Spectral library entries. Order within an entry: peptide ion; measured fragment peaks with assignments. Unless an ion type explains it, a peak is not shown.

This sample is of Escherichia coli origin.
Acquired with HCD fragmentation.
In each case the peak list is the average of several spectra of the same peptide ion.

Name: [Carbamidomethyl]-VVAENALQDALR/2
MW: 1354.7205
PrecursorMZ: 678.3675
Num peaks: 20
101.072 6 immonium Q
129.104 100 a_1
171.115 3 int(VA)
175.121 11 y_1
201.088 4 int(AE)
214.157 9 int(LQ-28)
228.173 83 a_2
242.152 5 int(LQ)
256.168 29 b_2
257.167 4 b_2 iso1
327.205 12 b_3
359.243 9 y_3
602.329 6 y_5
641.325 4 b_6
715.409 9 y_6
786.453 7 y_7
900.495 17 y_8
1029.542 16 y_9
1100.578 59 y_10
1199.645 8 y_11
Assignment confidence: 99%

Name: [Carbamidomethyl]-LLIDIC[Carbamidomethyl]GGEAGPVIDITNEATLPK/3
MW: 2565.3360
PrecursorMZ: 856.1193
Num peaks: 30
187.072 10 int(GE)
197.130 28 int(PV)
226.157 25 y_2-18
244.167 66 y_2
254.151 10 int(GPV)
256.204 100 a_2
284.200 75 b_2
285.199 9 b_2 iso1
325.192 11 int(AGPV)
339.242 10 y_3-18
397.283 26 b_3
404.127 11 int(C[Carbamidomethyl]GGE)
416.179 12 int(TNEA)
425.241 24 int(PVID)
458.304 11 y_4
512.311 65 b_4
529.336 14 y_5
625.394 25 b_5
772.425 30 y_7
873.486 43 y_8
899.462 15 b_8
986.563 16 y_9
1028.506 19 b_9
1083.601 12 y_10-18
1084.607 13 y_10-18 iso1
1101.594 44 y_10
1197.645 16 y_11-17
1198.668 14 y_11-17 iso1
1214.668 33 y_11
1410.790 15 y_13
Assignment confidence: 99%

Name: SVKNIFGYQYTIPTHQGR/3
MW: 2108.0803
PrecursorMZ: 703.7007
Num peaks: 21
175.119 13 y_1
232.141 7 y_2
348.184 10 y_6^2+
349.150 6 int(GYQ)
360.197 8 y_3
368.161 6 int(FGY)
375.204 4 int(NIF)
496.220 5 int(FGYQ)
591.807 3 b_10-18^2+
592.297 4 b_10-17^2+
598.307 5 y_5
600.807 3 b_10^2+
677.348 4 y_6-18
678.335 7 y_6-17
695.358 100 y_6
710.853 4 y_12^2+
784.386 5 y_13^2+
808.443 14 y_7
909.491 26 b_8
1072.552 20 y_9
1200.614 4 b_10
Assignment confidence: 99%